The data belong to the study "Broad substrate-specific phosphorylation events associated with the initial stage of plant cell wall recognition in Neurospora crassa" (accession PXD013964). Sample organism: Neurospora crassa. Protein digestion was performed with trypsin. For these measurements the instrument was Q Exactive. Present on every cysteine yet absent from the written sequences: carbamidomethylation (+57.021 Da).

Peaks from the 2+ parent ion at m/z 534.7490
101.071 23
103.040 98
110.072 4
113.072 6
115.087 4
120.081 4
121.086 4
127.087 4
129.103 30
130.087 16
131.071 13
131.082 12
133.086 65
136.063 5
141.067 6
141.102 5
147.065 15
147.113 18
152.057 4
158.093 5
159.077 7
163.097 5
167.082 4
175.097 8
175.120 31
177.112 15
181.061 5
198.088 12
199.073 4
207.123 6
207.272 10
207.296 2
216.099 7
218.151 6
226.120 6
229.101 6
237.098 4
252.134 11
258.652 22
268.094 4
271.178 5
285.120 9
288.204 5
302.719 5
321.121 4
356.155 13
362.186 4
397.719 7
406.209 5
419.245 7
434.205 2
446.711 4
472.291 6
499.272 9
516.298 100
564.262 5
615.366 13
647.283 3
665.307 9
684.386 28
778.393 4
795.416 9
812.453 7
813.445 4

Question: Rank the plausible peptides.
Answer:
  ASQS[Phospho]VPMLR (98%)

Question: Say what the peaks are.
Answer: y1 (175.120), y2 (288.204), y3 (419.245), y4 (516.298), y4^2 (258.652), y5 (615.366), b2 (159.077), y1-NH3 (158.093), y2-NH3 (271.178), y4-NH3 (499.272), y6-H3PO4 (684.386), y7-H3PO4 (812.453), y7-H2O^2 (446.711), b2-H2O (141.067), b4-H3PO4 (356.155), a2 (131.082), immonium Q (101.071)

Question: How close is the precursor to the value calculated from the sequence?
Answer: We calculate m/z 534.7490, so the error is 0.0 ppm.

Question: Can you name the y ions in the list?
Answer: y1, y2, y3, y4 and y5.